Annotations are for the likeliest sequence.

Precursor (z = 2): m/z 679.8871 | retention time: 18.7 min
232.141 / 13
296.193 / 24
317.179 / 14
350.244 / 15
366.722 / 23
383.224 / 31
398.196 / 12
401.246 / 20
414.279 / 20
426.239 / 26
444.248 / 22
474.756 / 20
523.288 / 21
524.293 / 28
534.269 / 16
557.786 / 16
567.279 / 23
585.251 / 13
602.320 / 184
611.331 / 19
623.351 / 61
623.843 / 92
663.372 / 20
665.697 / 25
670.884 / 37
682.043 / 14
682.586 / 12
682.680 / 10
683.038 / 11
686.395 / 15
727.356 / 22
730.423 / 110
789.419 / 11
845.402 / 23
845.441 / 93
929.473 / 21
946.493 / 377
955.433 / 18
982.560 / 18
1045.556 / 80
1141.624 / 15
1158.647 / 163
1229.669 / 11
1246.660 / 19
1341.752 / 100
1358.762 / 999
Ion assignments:
602.320  y5
730.423  y6
845.441  y7
946.493  y8
1045.556  y9
523.288  y9 2+
1158.647  y10
623.351  y11 2+
982.560  b9
929.473  y8-NH3
1141.624  y10-NH3
296.193  b3-H2O
611.331  b6-H2O
670.884  prec-H2O 2+
1358.762  prec
444.248  VTDK internal
Top hit: ISIVTDKPQTTR
Est. probability: 99%
Modified residues: none
Molecular formula: C58H103N17O20
Calculated monoisotopic mass: 1357.7565 Da
Mass error: +2.3 ppm
Explained intensity: 76%
Bonds covered: 8 of 11
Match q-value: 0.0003
Observed mass: 1357.760 Da
Residues whose order the peaks leave open: P8-Q9, T10-R12

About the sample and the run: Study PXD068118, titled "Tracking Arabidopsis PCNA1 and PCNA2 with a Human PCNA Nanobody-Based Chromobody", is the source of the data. The sample was taken from Arabidopsis thaliana. Sample conditions: material: flower buds; treatment: pull-down with RFP-Trap; extract: formaldehyde cross-linked RFP-Trap immunoprecipitate. The peptides result from digestion with trypsin. Instrument | timsTOF Pro 2.